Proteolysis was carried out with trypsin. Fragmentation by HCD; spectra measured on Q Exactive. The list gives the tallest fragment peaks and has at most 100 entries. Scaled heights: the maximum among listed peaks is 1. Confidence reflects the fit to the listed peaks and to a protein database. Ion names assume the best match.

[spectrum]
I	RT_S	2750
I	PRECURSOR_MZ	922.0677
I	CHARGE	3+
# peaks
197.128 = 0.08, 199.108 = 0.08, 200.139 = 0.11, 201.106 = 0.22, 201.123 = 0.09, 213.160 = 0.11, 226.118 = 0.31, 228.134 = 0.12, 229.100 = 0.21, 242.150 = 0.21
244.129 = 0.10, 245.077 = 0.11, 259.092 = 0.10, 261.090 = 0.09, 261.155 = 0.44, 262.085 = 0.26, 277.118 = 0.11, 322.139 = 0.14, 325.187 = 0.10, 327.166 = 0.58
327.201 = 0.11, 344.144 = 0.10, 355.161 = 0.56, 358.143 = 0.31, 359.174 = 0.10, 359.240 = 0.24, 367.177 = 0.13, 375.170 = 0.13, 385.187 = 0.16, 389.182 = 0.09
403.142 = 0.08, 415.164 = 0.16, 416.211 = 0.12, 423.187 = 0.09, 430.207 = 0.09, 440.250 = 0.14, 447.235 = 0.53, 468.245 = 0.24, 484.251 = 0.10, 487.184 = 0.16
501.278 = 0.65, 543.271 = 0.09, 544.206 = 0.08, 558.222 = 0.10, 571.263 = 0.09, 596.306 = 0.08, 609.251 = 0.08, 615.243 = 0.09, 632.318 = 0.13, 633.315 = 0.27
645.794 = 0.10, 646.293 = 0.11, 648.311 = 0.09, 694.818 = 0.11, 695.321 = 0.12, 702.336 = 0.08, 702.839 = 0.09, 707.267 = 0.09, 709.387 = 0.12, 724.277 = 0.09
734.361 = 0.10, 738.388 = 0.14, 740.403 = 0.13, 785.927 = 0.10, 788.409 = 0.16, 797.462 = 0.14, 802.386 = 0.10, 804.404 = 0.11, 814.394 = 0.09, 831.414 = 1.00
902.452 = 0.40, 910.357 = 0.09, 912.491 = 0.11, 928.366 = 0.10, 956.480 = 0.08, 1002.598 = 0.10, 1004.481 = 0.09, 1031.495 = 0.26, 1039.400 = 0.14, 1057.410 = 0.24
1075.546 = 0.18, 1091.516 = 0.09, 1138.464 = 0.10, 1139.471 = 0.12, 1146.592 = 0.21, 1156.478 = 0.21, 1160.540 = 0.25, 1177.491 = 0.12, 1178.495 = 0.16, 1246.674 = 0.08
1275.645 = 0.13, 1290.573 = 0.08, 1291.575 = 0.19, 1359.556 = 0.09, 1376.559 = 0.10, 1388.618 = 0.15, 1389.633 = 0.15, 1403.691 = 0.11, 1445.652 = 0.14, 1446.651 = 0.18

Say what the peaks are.
244.129 = y2-NH3, 261.155 = y2, 322.139 = b3, 358.143 = int. PME, 359.174 = y5-NH3++, 367.177 = int. PTW-H2O, 385.187 = int. PTW, 403.142 = int. TGED, 415.164 = int. GPME, 416.211 = y6++, 423.187 = b4, 430.207 = y3-NH3, 447.235 = y3, 487.184 = int. PMEE, 558.222 = int. PMEEA, 571.263 = int. PTWW, 609.251 = b6, 633.315 = y4, 646.293 = y10++, 694.818 = y11++, 695.321 = y11++ M+1, 724.277 = b7, 734.361 = y5, 814.394 = y6-NH3, 831.414 = y6, 902.452 = y7, 910.357 = b9-H2O, 928.366 = b9, 1031.495 = y8, 1039.400 = b10-H2O, 1057.410 = b10, 1138.464 = b11-H2O, 1139.471 = b11-H2O M+1, 1156.478 = b11, 1160.540 = y9, 1291.575 = y10, 1376.559 = b13, 1388.618 = y11, 1389.633 = y11 M+1, 1445.652 = y12, 1446.651 = y12 M+1

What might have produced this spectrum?
TGYTGEDGFEVYGPMEEAPTWWNK, 99%

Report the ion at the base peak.
The annotation at m/z 831.414 is y6, which stands for the last 6 residues (PTWWNK), charge 1+.